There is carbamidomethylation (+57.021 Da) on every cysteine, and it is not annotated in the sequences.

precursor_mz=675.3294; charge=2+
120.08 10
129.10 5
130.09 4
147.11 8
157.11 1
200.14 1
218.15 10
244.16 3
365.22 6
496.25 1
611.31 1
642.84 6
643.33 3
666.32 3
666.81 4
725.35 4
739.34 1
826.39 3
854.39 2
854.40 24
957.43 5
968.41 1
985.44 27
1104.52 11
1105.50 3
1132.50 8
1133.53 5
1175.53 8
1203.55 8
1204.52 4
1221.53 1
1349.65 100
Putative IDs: {"RPVEENEMFAK": 0.99}
PTMs: none
Theoretical neutral mass: 1348.6445 Da
Explained intensity: 87%
Source protein: non-specific serine/threonine protein kinase (LOC113492874, A0A7E5VDN2)
Order not shown by the fragments: R1-E5
Peak annotations:
120.08 10 imm. F
129.10 5 y1-H2O
130.09 4 y1-NH3
147.11 8 y1
157.11 1 ?
200.14 1 y2-H2O
218.15 10 y2
244.16 3 ?
365.22 6 y3
496.25 1 y4
611.31 1 b5
642.84 6 ?
643.33 3 ?
666.32 3 p-H2O++
666.81 4 p-NH3++
725.35 4 b6
739.34 1 y6
826.39 3 ?
854.39 2 ?
854.40 24 b7
957.43 5 ?
968.41 1 b8-NH3
985.44 27 b8
1104.52 11 a9
1105.50 3 ?
1132.50 8 b9
1133.53 5 ?
1175.53 8 y10-H2O
1203.55 8 b10
1204.52 4 ?
1221.53 1 ?
1349.65 100 p

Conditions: Species listed for the study: Spodoptera frugiperda and Trichoplusia ni. Recorded for this sample: strain: High Five; material: cells; extract: tryptic peptides, high pH reversed-phase prefractionated; method: MaxQuant Andromeda peak list, HCD FTMS. Proteins were digested with trypsin. These are deconvoluted peaks, so an ion of higher charge, the precursor included, can appear at its 1+ m/z.